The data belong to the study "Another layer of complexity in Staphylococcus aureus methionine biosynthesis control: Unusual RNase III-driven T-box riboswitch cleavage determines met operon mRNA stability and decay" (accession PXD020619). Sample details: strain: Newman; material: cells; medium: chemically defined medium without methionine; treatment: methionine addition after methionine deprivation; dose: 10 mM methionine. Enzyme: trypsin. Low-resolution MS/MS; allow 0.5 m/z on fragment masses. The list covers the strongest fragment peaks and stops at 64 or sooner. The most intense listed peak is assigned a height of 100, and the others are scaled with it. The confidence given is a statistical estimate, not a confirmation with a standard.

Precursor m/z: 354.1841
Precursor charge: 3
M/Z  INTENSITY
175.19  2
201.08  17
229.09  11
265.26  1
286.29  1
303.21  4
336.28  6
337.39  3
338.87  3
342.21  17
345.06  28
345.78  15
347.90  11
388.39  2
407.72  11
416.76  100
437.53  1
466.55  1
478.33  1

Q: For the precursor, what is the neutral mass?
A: Taking the proton mass 1.00728 off the m/z and then multiplying by 3 gives 1059.530 Da.

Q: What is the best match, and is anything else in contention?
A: DLGTNKEQR
Confidence: 98%

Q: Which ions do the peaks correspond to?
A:
- y7^2, 416.76
- a2, 201.08
- b2, 229.09
- y7-H2O^2, 407.72
- y2, 303.21
- y6^2, 388.39

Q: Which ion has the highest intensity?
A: m/z 416.76 is labelled y7^2, which refers to the last 7 residues (GTNKEQR), charge 2+.